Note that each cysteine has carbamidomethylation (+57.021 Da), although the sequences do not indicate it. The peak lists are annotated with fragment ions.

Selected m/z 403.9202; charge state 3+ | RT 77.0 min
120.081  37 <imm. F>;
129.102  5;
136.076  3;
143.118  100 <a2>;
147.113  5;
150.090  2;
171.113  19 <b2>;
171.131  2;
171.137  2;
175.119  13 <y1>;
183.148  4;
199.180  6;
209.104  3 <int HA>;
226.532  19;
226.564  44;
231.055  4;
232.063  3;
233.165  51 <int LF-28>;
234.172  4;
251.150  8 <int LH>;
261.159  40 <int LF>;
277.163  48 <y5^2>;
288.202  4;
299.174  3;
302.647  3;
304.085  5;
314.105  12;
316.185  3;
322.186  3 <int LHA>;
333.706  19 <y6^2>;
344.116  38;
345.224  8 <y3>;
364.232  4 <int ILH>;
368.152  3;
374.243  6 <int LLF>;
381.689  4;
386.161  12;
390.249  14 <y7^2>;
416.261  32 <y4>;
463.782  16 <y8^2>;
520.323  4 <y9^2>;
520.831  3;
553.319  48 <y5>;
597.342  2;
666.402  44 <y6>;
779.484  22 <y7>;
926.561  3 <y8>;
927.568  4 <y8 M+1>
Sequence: GLLFILHAAVR (prob. 0.99)
Mods: none | Elemental formula: C58H96N16O12 | Precursor mass error: -0.5 ppm | Bonds covered: 8 of 10 | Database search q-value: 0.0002 | From protein: Uridine kinase (Ferpe_0373, H9UAH0) | Location: 75-85 | Measured neutral mass: 1208.739 Da | Stretches of unproven order: G1-L2, A9-V10

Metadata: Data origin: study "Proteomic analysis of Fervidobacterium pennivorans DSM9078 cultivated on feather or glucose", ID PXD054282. The sample is from Fervidobacterium pennivorans DSM 9078. The sample was digested using trypsin. Instrument used: Orbitrap Exploris 480.